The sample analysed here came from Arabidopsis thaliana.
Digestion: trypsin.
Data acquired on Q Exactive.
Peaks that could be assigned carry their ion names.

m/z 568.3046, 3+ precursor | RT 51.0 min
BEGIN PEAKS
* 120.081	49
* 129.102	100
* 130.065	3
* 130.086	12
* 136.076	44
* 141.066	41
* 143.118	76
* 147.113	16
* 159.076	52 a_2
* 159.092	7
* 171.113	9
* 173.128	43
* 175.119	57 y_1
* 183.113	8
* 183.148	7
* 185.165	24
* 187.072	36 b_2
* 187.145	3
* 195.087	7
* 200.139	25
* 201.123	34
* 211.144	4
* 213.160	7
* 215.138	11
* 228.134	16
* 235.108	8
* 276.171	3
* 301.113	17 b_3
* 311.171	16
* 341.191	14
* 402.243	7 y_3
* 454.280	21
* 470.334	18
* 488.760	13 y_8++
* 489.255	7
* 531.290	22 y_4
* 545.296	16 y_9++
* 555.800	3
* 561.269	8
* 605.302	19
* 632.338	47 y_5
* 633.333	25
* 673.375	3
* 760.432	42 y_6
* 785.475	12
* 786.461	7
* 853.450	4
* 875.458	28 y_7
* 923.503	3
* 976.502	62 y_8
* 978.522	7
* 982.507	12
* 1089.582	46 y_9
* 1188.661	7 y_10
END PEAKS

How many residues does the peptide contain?
Residue count: 15.

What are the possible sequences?
GENLTVLTDKTENLR (near certain)

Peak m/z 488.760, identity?
The peak at m/z 488.760 is y_8++: the last 8 residues (TDKTENLR), charge 2+.

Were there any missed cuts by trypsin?
Missed cleavages: 1; C-terminal to K10.

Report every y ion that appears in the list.
y1, y3, y4, y5, y6, y7, y8, y9 and y10.

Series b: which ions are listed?
b2 and b3.